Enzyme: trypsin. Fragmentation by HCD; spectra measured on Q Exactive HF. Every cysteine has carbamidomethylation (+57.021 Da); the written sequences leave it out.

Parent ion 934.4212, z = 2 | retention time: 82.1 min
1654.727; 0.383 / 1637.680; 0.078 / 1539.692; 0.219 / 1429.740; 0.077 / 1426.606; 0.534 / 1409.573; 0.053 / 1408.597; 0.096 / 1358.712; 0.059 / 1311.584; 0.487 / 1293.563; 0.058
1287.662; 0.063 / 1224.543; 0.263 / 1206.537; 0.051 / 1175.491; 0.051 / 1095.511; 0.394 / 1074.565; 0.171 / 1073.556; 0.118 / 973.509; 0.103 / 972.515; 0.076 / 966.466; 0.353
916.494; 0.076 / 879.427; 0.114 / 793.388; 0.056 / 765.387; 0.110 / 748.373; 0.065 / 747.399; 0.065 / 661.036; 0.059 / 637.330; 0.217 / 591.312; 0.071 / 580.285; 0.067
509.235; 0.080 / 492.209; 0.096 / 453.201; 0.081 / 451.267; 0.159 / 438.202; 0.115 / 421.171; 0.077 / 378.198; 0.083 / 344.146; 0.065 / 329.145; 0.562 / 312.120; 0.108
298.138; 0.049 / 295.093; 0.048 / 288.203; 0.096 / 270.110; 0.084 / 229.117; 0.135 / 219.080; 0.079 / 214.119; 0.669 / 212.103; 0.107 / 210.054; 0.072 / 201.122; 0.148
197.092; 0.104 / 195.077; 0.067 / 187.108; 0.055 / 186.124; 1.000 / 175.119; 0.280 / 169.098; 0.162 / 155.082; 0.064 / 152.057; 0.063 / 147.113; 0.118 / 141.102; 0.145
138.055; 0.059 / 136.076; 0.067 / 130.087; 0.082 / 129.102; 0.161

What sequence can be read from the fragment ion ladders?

The precursor ion (m/z 934.4212, charge 2+) has a neutral mass of 1866.828 Da.

y series, read from the C-terminus, starting from water plus a proton (19.018):
y1 175.119: +156.101 = R
y2 288.203: +113.084 = L/I
y3 451.267: +163.064 = Y
y ion 637.330: +186.063 = a mass that would fit W, or A + D, or E + G
y ion 765.387: +128.057 = Q
y ion 879.427: +114.040 = N
y ion 966.466: +87.039 = S
y ion 1095.511: +129.045 = E
y ion 1224.543: +129.032 = E
y ion 1311.584: +87.041 = S
y ion 1426.606: +115.022 = D
y ion 1539.692: +113.086 = L/I
y ion 1654.727: +115.035 = D
End of the y ladder to MH+: 213.11 = a mass that would fit G + R, or N + V

b ladder as read from the N-terminus, with a proton (1.007) as the base:
b2 214.119: +213.112 = a mass that would fit G + R, or N + V
b3 329.145: +115.026 = D

Reading, N- to C-terminus: <213.112>DLDSEESNQ<186.063>YLR (unresolved stretches are given as masses). Leu and Ile weigh the same, so both are written L.

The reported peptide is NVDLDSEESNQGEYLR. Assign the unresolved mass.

NV accounts for the 213.112 gap (calc. 213.111).
GE accounts for the 186.063 gap (calc. 186.064).
The whole peptide comes to 1866.823 Da, against 1866.828 measured.

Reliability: high
Fragment assignments:
- imm. Y, 136.08
- y1, 175.12
- a2, 186.12
- b2-17, 197.09
- internal DL-28, 201.12
- b2, 214.12
- internal DL, 229.12
- y2, 288.20
- b3-17, 312.12
- b3, 329.15
- internal DLD, 344.15
- y3, 451.27
- y5, 637.33
- y6, 765.39
- y7, 879.43
- y8, 966.47
- y9, 1095.51
- y10-18, 1206.54
- y10, 1224.54
- y11-18, 1293.56
- y11, 1311.58
- y12-18, 1408.60
- y12-17, 1409.57
- y12, 1426.61
- y13, 1539.69
- y14-17, 1637.68
- y14, 1654.73